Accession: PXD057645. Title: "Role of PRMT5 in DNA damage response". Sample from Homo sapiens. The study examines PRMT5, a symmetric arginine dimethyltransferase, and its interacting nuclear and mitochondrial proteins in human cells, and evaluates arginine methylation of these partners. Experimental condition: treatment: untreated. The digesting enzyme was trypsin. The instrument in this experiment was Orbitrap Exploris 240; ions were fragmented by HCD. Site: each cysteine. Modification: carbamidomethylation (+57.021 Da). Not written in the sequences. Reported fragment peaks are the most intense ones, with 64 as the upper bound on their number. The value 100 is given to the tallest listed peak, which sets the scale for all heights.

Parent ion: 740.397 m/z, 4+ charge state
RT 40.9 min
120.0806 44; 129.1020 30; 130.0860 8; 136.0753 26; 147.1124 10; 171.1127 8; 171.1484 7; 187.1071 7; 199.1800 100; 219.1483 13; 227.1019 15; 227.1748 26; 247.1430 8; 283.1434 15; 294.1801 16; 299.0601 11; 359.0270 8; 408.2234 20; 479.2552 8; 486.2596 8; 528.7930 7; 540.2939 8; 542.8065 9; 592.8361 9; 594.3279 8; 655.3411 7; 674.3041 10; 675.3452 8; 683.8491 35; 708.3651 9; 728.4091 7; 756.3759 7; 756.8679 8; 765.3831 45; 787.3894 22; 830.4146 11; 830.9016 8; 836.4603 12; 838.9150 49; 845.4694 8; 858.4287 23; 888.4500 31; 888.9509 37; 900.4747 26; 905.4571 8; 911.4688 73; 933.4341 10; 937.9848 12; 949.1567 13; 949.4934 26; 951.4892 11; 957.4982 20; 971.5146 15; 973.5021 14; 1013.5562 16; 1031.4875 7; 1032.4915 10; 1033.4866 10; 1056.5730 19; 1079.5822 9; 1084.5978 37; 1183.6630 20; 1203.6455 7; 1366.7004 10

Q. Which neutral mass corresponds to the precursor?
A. In daltons, 2957.559, from (m/z − 1.00728) × 4.

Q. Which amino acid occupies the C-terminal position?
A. That is lysine (K).

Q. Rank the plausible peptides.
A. IISSDRDLLAVVFYGTEKDKNSVNFK
Confidence: 0.99

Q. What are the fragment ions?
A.
147.1124  y1
294.1801  y2
408.2234  y3
594.3279  y5
708.3651  y6
836.4603  y7
951.4892  y8
1079.5822  y9
540.2939  y9^2
655.3411  y11^2
1366.7004  y12
683.8491  y12^2
765.3831  y13^2
838.9150  y14^2
888.4500  y15^2
937.9848  y16^2
973.5021  y17^2
911.4688  y24^3
949.1567  y25^3
227.1748  b2
787.3894  b7
900.4747  b8
1013.5562  b9
1084.5978  b10
542.8065  b10^2
1183.6630  b11
129.1020  y1-18
130.0860  y1-17
756.3759  y13-18^2
756.8679  y13-17^2
199.1800  a2
171.1127  int(AV)
187.1071  int(SV)
219.1483  int(VF-28)
247.1430  int(VF)
120.0806  immonium F
136.0753  immonium Y
888.9509  y15^2 iso1
949.4934  y25^3 iso1

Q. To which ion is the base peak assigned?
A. Peak at m/z 199.1800, assigned a2: the first 2 residues (II), charge 1+, minus CO.

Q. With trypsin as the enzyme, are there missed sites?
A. 3 missed, following R6, K18 and K20.

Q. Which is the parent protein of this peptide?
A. X-ray repair cross-complementing protein 6 (XRCC6, P12956), residues 75 to 100.